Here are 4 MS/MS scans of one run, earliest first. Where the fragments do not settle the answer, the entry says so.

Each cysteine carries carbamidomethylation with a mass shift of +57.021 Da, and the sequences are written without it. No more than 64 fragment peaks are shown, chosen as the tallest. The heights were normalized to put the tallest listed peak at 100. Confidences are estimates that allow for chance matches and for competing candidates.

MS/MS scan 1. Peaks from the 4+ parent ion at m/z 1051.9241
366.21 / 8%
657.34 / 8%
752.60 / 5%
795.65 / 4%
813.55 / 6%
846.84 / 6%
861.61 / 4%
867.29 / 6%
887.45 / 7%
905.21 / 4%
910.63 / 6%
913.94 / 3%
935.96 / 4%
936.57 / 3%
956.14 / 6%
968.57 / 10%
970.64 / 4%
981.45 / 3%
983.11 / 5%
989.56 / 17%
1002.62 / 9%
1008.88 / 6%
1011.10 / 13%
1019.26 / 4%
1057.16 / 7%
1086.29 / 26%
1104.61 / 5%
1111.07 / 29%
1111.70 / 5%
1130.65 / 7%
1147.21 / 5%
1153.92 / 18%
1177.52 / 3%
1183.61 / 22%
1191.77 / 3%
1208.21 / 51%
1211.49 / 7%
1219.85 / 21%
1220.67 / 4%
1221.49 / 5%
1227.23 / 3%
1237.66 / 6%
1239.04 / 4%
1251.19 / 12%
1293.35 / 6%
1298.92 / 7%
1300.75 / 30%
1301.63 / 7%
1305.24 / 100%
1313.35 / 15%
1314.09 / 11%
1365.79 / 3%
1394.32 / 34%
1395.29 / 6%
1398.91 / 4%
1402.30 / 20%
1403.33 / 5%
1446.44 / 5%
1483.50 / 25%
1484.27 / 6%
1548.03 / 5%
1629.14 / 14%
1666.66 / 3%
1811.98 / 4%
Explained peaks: -
Interpretation: no confident match

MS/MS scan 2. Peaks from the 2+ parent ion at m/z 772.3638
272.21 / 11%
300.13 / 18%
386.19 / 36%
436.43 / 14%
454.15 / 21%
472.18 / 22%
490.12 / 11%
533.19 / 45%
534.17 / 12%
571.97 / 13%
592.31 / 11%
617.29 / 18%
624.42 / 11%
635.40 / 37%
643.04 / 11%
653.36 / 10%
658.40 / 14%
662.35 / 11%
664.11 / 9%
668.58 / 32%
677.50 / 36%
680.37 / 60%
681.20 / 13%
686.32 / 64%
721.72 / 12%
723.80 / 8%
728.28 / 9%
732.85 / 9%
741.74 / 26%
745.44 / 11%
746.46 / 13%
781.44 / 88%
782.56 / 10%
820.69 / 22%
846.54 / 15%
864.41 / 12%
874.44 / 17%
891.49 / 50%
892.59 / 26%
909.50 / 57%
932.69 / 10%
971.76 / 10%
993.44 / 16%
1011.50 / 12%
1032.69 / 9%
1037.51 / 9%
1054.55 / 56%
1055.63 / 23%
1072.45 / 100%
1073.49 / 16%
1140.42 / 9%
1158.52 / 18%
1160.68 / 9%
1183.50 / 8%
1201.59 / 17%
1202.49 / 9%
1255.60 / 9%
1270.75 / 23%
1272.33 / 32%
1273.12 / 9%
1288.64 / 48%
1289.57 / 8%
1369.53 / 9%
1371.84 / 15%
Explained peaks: 272.21 y2 | 386.19 y3 | 533.19 y4 | 680.37 y5 | 781.44 y6 | 909.50 y7 | 1072.45 y8 | 1201.59 y9 | 1288.64 y10 | 686.32 y11++ | 472.18 b5 | 635.40 b6 | 864.41 b8 | 1011.50 b9 | 1158.52 b10 | 1369.53 b12 | 662.35 y5-H2O | 677.50 y11-H2O++ | 454.15 b5-H2O | 617.29 b6-H2O | 993.44 b9-H2O | 1140.42 b10-H2O | 1255.60 b11-NH3 | 534.17 y4 M+1 | 681.20 y5 M+1 | 782.56 y6 M+1 | 1073.49 y8 M+1 | 1202.49 y9 M+1 | 1289.57 y10 M+1
Interpretation: TAT[Dehydrated]SEYQTFFNPR, low, 55%; TATS[Dehydrated]EYQTFFNPR, very low, 25%; TATSE[Dehydrated]YQTFFNPR, very low, 10%
The doubt is over which residue is modified.
Protein: Prothrombin (F2, P00734)

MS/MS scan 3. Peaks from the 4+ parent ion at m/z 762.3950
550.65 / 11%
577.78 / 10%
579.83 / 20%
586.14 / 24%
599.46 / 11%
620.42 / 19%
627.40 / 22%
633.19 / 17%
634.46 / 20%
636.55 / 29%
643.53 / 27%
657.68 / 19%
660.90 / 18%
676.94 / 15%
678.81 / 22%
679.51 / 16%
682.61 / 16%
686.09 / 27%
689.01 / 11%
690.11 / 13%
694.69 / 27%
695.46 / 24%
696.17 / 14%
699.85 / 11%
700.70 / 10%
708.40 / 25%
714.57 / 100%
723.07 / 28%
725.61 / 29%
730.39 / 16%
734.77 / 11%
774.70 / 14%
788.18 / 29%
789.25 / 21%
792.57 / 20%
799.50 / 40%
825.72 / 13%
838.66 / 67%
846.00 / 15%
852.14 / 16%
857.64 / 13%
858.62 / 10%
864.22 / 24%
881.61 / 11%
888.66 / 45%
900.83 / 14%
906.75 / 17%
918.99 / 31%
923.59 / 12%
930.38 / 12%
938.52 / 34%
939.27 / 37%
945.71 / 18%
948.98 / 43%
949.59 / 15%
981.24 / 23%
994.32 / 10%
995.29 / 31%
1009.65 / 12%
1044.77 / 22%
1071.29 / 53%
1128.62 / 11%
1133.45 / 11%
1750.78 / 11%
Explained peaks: -
Interpretation: unidentified

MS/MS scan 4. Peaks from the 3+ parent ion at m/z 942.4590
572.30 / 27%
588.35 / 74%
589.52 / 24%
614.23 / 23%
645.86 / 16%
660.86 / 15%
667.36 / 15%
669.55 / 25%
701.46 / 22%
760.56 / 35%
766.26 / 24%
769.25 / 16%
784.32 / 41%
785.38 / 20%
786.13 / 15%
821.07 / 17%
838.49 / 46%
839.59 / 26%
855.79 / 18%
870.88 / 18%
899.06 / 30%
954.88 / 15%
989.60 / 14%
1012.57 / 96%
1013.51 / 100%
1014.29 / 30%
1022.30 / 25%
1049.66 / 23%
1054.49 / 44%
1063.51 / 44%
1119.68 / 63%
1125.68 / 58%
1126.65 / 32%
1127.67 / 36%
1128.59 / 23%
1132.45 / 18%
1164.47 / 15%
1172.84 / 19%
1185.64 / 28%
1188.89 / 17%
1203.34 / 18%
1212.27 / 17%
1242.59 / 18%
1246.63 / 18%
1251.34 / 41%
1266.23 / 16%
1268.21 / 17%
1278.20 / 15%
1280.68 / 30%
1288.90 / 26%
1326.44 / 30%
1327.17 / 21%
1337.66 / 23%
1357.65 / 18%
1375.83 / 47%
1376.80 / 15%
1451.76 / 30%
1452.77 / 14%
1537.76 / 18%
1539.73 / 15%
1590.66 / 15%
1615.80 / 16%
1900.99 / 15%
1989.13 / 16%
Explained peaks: -
Interpretation: none found

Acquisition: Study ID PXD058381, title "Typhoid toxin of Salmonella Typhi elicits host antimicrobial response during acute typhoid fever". Species: Homo sapiens. Plasma proteomics of human participants challenged with wild-type toxigenic or toxin-negative Salmonella Typhi, compared with uninfected baseline samples. The study asks which host proteins are released in response to typhoid toxin during bacteraemia. Sample conditions: material: blood plasma, immunodepleted of 14 abundant proteins. Cleaved with trypsin. Run on LTQ Orbitrap Elite, fragmented with CID. Low-resolution MS/MS; allow 0.5 m/z on fragment masses.